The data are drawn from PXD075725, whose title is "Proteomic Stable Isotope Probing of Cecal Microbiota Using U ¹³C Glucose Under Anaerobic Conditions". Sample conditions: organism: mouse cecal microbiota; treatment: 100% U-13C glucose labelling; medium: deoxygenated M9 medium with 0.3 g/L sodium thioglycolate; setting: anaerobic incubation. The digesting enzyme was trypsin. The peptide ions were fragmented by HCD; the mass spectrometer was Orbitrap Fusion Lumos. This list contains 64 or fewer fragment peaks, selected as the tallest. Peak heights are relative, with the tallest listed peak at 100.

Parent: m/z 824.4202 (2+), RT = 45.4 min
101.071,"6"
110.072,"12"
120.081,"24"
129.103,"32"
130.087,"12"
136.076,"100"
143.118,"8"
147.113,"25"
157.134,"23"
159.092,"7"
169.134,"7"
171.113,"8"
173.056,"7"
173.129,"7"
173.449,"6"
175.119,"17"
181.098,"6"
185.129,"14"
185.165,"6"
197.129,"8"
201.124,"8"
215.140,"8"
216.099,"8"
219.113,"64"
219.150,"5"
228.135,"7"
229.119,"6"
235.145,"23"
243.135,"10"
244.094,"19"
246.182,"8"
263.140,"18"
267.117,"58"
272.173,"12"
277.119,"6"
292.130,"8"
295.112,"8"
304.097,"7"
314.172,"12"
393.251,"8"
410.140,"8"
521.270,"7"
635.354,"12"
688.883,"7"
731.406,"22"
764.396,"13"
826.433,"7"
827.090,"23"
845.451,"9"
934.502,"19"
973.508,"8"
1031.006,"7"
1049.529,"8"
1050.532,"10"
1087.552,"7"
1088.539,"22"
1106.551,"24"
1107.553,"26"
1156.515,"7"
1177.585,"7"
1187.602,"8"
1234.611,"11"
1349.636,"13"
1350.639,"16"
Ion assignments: 101.071 immonium Q | 120.081 immonium F | 157.134 a2 | 175.119 y1 | 185.129 b2 | 314.172 b3 | 521.270 y5 | 731.406 y7 | 845.451 y8 | 973.508 y9 | 1088.539 y10 | 1187.602 y11
Hits:
1. AIEFVDQNPIGTSTR: very high, 99%
PTMs: none
Formula: C71H114N20O25
Share of listed intensity explained: 18%
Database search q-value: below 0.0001
Order not fixed by the main ion series: A1-I2, P9-I10, G11-T14